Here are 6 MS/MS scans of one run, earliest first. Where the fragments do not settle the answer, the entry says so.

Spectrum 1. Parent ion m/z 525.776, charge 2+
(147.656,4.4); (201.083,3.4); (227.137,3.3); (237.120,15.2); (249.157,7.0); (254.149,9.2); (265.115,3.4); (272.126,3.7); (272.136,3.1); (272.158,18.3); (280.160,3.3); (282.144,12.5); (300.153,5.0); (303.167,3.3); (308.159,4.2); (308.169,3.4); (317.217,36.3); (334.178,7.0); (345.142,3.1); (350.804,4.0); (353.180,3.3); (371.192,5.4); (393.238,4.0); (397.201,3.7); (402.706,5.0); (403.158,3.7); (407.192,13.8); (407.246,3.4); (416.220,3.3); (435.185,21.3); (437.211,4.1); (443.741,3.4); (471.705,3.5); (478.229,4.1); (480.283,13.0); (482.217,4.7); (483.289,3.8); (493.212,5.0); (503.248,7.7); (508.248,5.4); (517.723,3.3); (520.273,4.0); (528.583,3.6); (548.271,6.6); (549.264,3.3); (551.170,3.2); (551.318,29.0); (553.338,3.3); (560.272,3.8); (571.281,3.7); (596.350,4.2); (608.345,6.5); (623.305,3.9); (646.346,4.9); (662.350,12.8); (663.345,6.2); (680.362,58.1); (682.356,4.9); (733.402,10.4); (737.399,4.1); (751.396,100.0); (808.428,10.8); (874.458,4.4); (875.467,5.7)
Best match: [+57.0215]-EIAEAYLGK
Confidence in the match: tentative, 55%
Also possible: E[+57.0215]IAEAYLGK (speculative, 10%); something else (speculative, 35%)
Explained peaks (first sequence): 751.396 = y7, 680.362 = y6, 317.217 = y3, 551.318 = y5, 435.185 = internal AEAY, 272.158 = a2, 480.283 = y4, 662.350 = y6-H2O, 282.144 = b2-H2O, 334.178 = internal YLG, 663.345 = y6-NH3, 371.192 = b3, 300.153 = b2, 482.217 = b4-H2O, 272.126 = internal AEA, 571.281 = b5, 353.180 = b3-H2O

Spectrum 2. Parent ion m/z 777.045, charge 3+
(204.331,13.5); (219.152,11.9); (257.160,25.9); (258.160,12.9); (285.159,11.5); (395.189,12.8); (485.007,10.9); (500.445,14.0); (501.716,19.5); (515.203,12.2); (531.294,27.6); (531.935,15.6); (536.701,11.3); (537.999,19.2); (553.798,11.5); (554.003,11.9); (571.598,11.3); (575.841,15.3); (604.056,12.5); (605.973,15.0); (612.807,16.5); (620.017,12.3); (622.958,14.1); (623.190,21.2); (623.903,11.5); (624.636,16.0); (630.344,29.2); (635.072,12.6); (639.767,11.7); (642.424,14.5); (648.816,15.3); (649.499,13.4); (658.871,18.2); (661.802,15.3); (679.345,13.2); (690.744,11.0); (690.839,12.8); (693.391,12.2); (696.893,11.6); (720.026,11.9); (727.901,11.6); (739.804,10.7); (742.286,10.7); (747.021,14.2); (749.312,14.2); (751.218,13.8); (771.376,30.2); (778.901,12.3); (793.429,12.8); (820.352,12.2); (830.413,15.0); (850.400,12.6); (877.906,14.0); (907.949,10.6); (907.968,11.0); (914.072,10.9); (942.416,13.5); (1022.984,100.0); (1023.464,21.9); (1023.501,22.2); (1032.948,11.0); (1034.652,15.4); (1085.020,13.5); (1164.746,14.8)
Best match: [+57.0215]-NIDDGTSDRPYSHALVAGIDR
Confidence in the match: speculative, 30%
Also possible: something else (fair, 70%)
Explained peaks: 1022.984 = y19++, 771.376 = precursor-NH3+++, 531.294 = y5, 257.160 = a2, 850.400 = b15++, 720.026 = y20+++, 727.901 = y13++, 285.159 = b2, 907.968 = y17++

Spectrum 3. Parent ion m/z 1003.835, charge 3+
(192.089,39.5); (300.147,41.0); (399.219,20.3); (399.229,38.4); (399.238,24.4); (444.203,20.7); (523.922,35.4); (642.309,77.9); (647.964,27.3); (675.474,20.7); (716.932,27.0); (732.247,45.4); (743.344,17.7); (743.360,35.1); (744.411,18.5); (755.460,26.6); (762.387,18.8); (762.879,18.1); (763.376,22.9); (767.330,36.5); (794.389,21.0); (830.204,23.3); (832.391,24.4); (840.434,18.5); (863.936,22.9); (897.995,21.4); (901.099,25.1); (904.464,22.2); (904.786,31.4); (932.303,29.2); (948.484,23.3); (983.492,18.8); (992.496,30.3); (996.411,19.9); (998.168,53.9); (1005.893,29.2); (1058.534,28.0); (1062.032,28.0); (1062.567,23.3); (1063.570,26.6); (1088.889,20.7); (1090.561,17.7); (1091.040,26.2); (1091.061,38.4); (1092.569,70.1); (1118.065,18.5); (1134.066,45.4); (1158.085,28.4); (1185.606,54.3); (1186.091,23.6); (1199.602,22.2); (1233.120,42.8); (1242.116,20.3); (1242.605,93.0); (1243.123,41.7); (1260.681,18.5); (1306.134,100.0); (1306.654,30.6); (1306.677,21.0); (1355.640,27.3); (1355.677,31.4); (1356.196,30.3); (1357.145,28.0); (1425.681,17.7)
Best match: [+57.0215]-IEVQDTSGGTTALRPSASTQALSSSVSSSK
Confidence in the match: speculative, 35%
Also possible: something else (fair, 65%)
Explained peaks: 1306.134 = y27++, 642.309 = b5, 998.168 = precursor-NH3+++, 1134.066 = y24++, 1233.120 = y26-H2O++, 1243.123 = b25-H2O++, 1091.061 = y23++ isotope, 743.360 = b6, 1355.677 = y28++, 1062.032 = y22++, 1199.602 = b24-H2O++, 399.219 = b3, 1242.116 = y26++, 762.387 = y16++, 840.434 = y17++, 1090.561 = y23++

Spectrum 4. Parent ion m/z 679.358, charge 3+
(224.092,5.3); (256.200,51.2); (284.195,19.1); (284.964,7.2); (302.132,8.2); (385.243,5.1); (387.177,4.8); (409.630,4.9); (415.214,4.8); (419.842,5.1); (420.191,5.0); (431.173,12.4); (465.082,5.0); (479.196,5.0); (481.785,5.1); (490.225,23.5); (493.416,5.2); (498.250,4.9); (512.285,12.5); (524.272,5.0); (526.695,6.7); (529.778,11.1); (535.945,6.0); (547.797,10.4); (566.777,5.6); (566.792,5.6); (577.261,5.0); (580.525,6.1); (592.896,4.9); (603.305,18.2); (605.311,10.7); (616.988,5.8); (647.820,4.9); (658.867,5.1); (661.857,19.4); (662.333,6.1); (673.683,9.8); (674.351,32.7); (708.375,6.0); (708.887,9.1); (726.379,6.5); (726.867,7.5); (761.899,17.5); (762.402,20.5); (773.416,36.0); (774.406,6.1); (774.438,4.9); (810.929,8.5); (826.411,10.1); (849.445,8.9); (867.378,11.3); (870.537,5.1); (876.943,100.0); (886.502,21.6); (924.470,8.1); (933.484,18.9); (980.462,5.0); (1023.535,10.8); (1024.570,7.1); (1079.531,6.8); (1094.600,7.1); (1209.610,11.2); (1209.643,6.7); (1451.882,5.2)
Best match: [+57.0215]-ILTEAEIDAHLVALAERD
Confidence in the match: good, 85%
Also possible: something else (speculative, 15%)
Modifications: carbamidomethylation on the N-terminus | Share of listed intensity explained: 65% | Source protein: Proteasome subunit alpha type-6 (PSMA6, P60900) | Stretches of unproven order: A15-D18
Explained peaks: 876.943 = y16++, 256.200 = a2, 773.416 = y7, 674.351 = y6, 490.225 = y4, 886.502 = y8, 762.402 = y14++ isotope, 661.857 = y12++, 284.195 = b2, 933.484 = y17++, 603.305 = y5, 761.899 = y14++, 512.285 = y9++, 1209.610 = y11, 605.311 = y11++, 547.797 = y10++, 826.411 = y15++, 673.683 = precursor-NH3+++, 924.470 = b8-H2O, 1094.600 = y10, 726.379 = y13++, 708.375 = b13-H2O++, 566.792 = b10-H2O++, 385.243 = b3

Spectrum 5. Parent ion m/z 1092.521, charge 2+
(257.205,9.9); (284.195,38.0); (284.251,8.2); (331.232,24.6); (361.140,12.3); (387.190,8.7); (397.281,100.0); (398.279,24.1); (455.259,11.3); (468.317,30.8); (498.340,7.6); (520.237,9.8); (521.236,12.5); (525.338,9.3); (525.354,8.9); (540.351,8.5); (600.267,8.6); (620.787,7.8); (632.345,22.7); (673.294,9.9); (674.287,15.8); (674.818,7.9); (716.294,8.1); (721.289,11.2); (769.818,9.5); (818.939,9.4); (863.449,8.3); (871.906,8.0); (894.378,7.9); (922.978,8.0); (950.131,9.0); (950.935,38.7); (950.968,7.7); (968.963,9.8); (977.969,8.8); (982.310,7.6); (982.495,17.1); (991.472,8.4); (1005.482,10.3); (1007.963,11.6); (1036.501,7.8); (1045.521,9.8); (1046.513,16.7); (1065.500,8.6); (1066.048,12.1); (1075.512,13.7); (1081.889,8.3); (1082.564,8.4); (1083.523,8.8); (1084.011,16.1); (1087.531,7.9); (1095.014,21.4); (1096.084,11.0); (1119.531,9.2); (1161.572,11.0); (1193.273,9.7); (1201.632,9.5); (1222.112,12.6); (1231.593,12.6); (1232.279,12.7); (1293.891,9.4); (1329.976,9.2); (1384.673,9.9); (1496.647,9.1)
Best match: [+57.0215]-LLLAGYDDFNC[+57.0215]NVWDALK
Confidence in the match: fair, 75%
Also possible: something else (speculative, 25%)
Explained peaks: 397.281 = b3, 950.935 = y16++, 284.195 = b2, 468.317 = b4, 331.232 = y3, 632.345 = y5, 1084.011 = precursor-NH3++, 1161.572 = b10-H2O, 1005.482 = y8, 525.338 = b5, 1119.531 = y9, 1496.647 = y12, 1083.523 = precursor-H2O++, 894.378 = y15++

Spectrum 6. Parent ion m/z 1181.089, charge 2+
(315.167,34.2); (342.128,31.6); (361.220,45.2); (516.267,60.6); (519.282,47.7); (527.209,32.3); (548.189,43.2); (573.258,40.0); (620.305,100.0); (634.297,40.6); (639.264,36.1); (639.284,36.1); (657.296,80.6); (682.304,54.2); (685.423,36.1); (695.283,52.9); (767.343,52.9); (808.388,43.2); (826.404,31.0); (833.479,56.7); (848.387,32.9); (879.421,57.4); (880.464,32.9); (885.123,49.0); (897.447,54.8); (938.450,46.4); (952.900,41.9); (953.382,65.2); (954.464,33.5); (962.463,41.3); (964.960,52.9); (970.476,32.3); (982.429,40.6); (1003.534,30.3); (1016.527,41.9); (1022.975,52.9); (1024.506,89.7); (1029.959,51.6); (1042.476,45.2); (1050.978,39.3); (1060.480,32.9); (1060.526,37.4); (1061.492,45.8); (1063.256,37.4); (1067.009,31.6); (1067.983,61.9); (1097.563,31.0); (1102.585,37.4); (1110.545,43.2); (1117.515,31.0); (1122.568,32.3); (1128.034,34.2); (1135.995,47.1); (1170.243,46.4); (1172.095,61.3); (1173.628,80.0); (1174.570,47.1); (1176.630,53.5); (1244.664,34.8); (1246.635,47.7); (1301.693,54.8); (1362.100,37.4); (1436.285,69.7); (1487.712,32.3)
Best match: SINPDEAVAYGAAVQAAILM[+57.0215]GDK
Confidence in the match: speculative, 35%
Also possible: SINPDEAVAYGAAVQAAILMGD[+57.0215]K (speculative, 5%); something else (tentative, 60%)
Explained peaks (first sequence): 620.305 = y5, 1173.628 = y11, 1172.095 = precursor-H2O++, 879.421 = b9-H2O, 897.447 = b9, 1301.693 = y13, 1042.476 = b10-H2O, 808.388 = b8-H2O, 1102.585 = y10, 639.264 = b6-NH3, 1244.664 = y12, 315.167 = b3, 1060.480 = b10, 342.128 = internal PDE, 826.404 = b8, 1117.515 = b11, 1003.534 = y9

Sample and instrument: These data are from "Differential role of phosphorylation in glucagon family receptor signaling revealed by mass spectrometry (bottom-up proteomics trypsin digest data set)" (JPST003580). Sample species: Homo sapiens. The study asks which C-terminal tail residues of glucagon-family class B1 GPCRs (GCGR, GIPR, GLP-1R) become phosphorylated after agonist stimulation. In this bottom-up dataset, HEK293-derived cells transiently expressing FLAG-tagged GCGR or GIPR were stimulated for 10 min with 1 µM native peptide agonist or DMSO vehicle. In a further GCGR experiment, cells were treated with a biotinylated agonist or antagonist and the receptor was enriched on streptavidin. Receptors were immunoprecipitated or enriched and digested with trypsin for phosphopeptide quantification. Recorded for this sample: strain: FreeStyle 293-F; material: cells; treatment: vehicle (DMSO); time: 10 min. Proteins were proteolysed with trypsin.